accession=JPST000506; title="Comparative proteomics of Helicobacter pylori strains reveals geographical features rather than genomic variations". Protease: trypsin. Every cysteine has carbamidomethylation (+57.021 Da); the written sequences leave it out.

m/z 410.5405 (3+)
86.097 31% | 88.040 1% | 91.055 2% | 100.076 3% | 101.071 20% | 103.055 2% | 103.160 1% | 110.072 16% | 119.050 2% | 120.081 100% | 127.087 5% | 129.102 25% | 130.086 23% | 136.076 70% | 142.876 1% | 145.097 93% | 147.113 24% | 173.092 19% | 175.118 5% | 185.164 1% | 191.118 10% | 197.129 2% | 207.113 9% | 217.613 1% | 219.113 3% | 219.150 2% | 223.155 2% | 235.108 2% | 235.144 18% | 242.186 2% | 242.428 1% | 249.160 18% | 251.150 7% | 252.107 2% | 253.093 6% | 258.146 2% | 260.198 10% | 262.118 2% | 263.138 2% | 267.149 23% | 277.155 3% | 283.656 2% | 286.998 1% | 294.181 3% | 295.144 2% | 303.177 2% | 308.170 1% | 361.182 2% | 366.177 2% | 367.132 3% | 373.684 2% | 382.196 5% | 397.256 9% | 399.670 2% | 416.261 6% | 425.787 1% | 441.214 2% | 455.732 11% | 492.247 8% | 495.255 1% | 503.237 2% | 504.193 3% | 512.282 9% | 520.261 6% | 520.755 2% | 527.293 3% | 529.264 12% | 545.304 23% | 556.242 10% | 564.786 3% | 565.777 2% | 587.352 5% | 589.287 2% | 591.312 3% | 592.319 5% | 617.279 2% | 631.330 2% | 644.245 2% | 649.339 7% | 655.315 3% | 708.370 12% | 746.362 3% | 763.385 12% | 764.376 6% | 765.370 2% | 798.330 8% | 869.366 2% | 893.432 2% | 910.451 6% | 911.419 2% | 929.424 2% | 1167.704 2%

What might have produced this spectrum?
1. TAFFNHDHLK, probability 0.99

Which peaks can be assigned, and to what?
{"86.097": "immonium L/I", "88.040": "immonium D", "110.072": "immonium H", "120.081": "immonium F", "129.102": "y1-H2O", "130.086": "y1-NH3", "145.097": "a2", "147.113": "y1", "173.092": "b2", "191.118": "int. AF-CO", "219.113": "int. AF", "223.155": "int. HL-CO", "242.186": "y2-H2O", "251.150": "int. HL", "252.107": "int. NH", "253.093": "int. HD", "260.198": "y2", "262.118": "int. FN", "267.149": "int. FF-CO", "295.144": "int. FF", "366.177": "int. DHL", "373.684": "y6-NH3++", "382.196": "y6++", "397.256": "y3", "455.732": "y7++", "495.255": "y4-NH3", "503.237": "int. HDHL", "504.193": "int. NHDH", "512.282": "y4", "520.261": "y8-H2O++", "520.755": "y8-NH3++", "529.264": "y8++", "564.786": "y9++", "631.330": "y5-H2O", "649.339": "y5", "746.362": "y6-NH3", "763.385": "y6", "893.432": "y7-NH3", "910.451": "y7"}
Likely interfering peptide: IYEIAGR (2+, m/z 411.23): y1 175.118, b2 277.155, y3 303.177, y4 416.261, y5 545.304, y6 708.370